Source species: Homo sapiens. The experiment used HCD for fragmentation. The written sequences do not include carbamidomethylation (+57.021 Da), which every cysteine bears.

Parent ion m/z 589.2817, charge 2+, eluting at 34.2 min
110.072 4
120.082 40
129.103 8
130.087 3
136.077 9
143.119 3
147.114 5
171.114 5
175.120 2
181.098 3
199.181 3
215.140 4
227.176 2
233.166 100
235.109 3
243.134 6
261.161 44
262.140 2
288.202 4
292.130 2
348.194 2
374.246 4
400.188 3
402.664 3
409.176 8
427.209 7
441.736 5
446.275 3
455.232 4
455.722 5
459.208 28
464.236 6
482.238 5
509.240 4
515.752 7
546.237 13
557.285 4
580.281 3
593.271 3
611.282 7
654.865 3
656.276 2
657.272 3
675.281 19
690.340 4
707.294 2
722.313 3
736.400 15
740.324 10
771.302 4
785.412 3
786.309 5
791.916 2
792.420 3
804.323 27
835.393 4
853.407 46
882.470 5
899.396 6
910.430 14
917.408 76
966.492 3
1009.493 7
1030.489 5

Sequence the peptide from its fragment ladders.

Precursor m/z 589.2817 at 2+ works out to 1176.549 Da neutral mass.

Beginning at water plus a proton (19.018), read the y ions from the C-terminus:
y1 147.114: +128.096 = K
y2 262.140: +115.026 = D
y3 409.176: +147.036 = M(+15.99)
y4 546.237: +137.061 = H
y5 675.281: +129.044 = E
y6 804.323: +129.042 = E
y7 917.408: +113.085 = L/I
y8 1030.489: +113.081 = L/I
The whole peptide (MH+) lies 147.07 above the last y ion, matching F

b series, N-terminal residue first, counted from a proton (1.007):
b2 261.161: +260.154 = a gap consistent with F + L/I
b3 374.246: +113.085 = L/I

The matched peptide reads FILEEHM(ox)DK and has a calculated mass of 1176.549 Da. The mass differences alone cannot distinguish L from I.

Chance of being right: 0.99
Fragment assignments:
- y_1, 147.114
- y_2, 262.140
- y_3, 409.176
- y_4, 546.237
- y_5, 675.281
- y_6, 804.323
- y_6^2, 402.664
- y_7, 917.408
- y_7^2, 459.208
- y_8, 1030.489
- y_8^2, 515.752
- b_2, 261.161
- b_3, 374.246
- y_1-H2O, 129.103
- y_1-NH3, 130.087
- y_4-CH4SO, 482.238
- y_5-CH4SO, 611.282
- y_5-H2O, 657.272
- y_6-CH4SO, 740.324
- y_6-H2O, 786.309
- y_7-CH4SO, 853.407
- y_7-H2O, 899.396
- y_7-CH4SO^2, 427.209
- y_8-CH4SO, 966.492
- a_2, 233.166
- precursor-CH4SO^2, 557.285
- precursor-H2O^2, 580.281
- IL-CO internal, 199.181
- LE-CO internal, 215.140
- IL internal, 227.176
- LE internal, 243.134
- LEEH internal, 509.240
- imm(H), 110.072
- imm(F), 120.082